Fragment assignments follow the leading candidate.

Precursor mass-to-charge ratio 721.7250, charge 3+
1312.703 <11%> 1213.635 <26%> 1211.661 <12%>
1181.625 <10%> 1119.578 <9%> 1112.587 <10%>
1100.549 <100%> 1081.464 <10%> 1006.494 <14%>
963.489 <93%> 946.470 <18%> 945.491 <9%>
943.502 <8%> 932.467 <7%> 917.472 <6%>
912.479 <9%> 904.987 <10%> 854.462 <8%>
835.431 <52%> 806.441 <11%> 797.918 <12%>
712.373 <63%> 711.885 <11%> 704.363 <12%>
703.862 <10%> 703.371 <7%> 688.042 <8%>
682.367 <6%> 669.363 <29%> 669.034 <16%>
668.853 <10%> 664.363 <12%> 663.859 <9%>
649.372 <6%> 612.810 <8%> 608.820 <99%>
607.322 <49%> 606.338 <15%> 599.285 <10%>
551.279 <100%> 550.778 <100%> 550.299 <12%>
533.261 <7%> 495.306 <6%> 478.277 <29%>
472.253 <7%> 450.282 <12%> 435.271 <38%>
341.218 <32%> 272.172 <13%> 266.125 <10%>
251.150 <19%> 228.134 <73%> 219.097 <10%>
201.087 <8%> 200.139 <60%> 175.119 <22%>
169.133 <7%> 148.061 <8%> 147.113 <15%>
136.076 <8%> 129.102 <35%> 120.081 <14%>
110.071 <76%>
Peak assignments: {"147.113": "y1+", "806.441": "y7+", "943.502": "y8+", "472.253": "y8++", "797.918": "y14++", "854.462": "y15++", "904.987": "y16++", "669.034": "y18+++", "688.042": "y19+++", "129.102": "y1-H2O+", "200.139": "y2-H2O+", "228.134": "a3+", "110.071": "H immonium", "120.081": "F immonium", "669.363": "y18+++ isotope"}
Proposed sequence: TGPVTLHTQTAIHFAEQLAK, 0.90
PTMs: none; Molecular formula: C97H155N27O29; Calculated mass: 2162.1484 Da; Mass error: +2.2 ppm; Explained intensity: 25%; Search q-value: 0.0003; Protein: RNA 3'-terminal phosphate cyclase (Rtca, A0A8I6AF49); Protein positions: 314-333
Likely interfering peptide: NLLHQDAVDLFR, 2+, precursor 720.88. Ions: y1+ 175.119, b3+ 341.218, y3+ 435.271, b4+ 478.277, y4+ 550.299, b5+ 606.338, y5+ 649.372, y7+ 835.431, y8+ 963.489, b9+ 1006.494, y9+ 1100.549, b10+ 1119.578, y10+ 1213.635

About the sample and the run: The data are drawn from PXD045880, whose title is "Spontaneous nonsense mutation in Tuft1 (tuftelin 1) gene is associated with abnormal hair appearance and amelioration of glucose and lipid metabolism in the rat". Source organism: Rattus norvegicus. Conditions of this sample: strain: BXH6 recombinant inbred; material: liver; genotype: wild type. Protease for the digest: trypsin. Precursors were fragmented using HCD; instrument: Orbitrap Exploris 480.